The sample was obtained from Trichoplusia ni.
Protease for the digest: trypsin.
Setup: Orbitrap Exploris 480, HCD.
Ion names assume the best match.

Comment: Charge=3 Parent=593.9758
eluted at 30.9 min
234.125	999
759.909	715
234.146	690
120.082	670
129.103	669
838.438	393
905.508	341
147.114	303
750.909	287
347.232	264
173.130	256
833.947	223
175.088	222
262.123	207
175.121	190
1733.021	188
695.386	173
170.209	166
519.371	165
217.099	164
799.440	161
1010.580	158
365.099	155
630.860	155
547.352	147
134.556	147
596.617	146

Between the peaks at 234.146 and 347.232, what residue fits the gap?
The gap amounts to 113.086; the matching residue is leucine or isoleucine (L/I) at residue mass 113.084.

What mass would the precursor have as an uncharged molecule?
1778.906 Da, calculated as (m/z − 1.00728) × 3.

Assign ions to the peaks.
147.114 is y1, 234.146 is y2, 347.232 is y3, 547.352 is y5, 905.508 is y8, 630.860 is y11++, 695.386 is y12++, 759.909 is y13++, 262.123 is b2, 129.103 is y1-H2O, 750.909 is y13-H2O++, 234.125 is a2, 120.082 is immonium F

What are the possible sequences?
#1 NFEENIKKDDTVISK: confident, 99%

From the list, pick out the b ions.
b2.

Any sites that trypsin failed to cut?
Uncut after K7 and K8; total 2.

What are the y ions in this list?
y1, y2, y3, y5, y8, y11, y12 and y13.